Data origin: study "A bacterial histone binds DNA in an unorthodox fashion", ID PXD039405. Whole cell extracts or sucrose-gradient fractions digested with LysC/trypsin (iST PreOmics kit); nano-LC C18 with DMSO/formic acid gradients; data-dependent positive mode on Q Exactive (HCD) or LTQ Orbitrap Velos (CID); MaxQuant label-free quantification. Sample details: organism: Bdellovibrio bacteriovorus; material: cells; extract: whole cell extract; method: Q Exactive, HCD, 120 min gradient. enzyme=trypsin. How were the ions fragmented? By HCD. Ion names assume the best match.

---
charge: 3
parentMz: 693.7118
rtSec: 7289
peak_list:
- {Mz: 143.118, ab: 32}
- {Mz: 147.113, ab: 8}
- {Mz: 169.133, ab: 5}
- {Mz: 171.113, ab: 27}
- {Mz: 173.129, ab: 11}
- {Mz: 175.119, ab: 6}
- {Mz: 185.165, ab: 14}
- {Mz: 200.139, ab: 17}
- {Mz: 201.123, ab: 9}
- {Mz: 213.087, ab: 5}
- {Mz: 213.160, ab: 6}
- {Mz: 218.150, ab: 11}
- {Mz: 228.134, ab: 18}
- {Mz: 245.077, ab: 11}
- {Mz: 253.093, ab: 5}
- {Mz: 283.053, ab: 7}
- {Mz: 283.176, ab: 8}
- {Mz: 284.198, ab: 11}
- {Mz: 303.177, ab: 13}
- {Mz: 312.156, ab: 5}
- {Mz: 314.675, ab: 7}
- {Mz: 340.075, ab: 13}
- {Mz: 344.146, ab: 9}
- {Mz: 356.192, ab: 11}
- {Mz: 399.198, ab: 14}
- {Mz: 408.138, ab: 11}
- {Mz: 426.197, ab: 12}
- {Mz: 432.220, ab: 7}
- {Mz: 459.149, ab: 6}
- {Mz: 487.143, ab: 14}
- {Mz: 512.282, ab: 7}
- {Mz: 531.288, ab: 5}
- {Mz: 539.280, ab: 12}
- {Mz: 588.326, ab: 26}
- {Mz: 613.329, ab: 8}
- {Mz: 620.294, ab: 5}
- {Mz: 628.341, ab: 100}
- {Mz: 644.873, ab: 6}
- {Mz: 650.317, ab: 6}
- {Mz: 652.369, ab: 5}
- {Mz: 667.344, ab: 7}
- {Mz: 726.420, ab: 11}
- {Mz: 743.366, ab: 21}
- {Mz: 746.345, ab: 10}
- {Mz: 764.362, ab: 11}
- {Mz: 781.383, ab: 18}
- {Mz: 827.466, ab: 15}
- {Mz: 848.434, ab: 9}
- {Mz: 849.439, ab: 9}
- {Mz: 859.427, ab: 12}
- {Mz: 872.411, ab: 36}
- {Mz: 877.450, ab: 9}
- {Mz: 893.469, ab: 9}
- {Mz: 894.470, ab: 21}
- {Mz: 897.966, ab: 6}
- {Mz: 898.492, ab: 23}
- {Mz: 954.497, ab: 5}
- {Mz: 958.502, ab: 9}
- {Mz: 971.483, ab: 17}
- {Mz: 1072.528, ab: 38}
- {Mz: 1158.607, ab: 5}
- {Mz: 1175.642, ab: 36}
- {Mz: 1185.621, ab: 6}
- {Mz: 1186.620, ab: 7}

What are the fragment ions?
628.341 [y5] | 1072.528 [y9] | 872.411 [y7] | 743.366 [y6] | 228.134 [b2] | 971.483 [y8] | 200.139 [a2] | 303.177 [y2] | 539.280 [internal PDVNI] | 426.197 [internal PDVN] | 344.146 [internal VED] | 1186.620 [y10 isotope] | 314.675 [y5++] | 432.220 [y3] | 175.119 [y1] | 1185.621 [y10] | 312.156 [internal PDV] | 531.288 [y4] | 652.369 [internal PDVNIL]

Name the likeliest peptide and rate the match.
LNKPDVNILTVEDPVEQR
Match probability: 90%

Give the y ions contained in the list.
y1, y2, y3, y4, y5, y6, y7, y8, y9 and y10.